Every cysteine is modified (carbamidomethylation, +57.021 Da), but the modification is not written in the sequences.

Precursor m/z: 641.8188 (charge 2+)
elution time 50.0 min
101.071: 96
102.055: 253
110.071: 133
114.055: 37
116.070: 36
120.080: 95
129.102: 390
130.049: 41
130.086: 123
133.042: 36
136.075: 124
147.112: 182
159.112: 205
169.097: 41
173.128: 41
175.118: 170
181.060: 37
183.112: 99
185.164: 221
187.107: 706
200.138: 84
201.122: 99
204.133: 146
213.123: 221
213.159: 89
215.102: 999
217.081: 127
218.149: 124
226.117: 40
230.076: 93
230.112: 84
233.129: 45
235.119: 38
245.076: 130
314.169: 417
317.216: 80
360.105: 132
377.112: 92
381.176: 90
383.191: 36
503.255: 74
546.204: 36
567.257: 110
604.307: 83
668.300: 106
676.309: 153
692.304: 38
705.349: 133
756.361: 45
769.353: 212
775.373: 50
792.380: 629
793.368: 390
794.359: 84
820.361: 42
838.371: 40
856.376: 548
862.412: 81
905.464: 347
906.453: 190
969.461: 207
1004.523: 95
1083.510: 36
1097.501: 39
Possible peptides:
- DVVISTTGM(ox)TSR [almost certain]
Mods: oxidation on M9 | Matched intensity: 47% | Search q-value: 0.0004 | Precursor neutral mass: 1281.623 Da
Fragment ions:
y1	175.118
a2	187.107
b2	215.102
b3	314.169
y5-CH4SO	503.255
y5	567.257
y6	668.300
y7-CH4SO	705.349
y7	769.353
y8-CH4SO	792.380
y8-H2O	838.371
y8	856.376
y9-CH4SO	905.464
y9	969.461

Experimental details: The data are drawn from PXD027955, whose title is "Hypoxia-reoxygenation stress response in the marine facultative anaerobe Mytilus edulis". The analysed material came from Mytilus edulis. Conditions of this sample: material: digestive gland mitochondria; extract: phosphoprotein enrichment; treatment: hypoxia-reoxygenation (10 min anoxia, 15 min reoxygenation). The proteins were cleaved with trypsin. These spectra were measured on Q Exactive.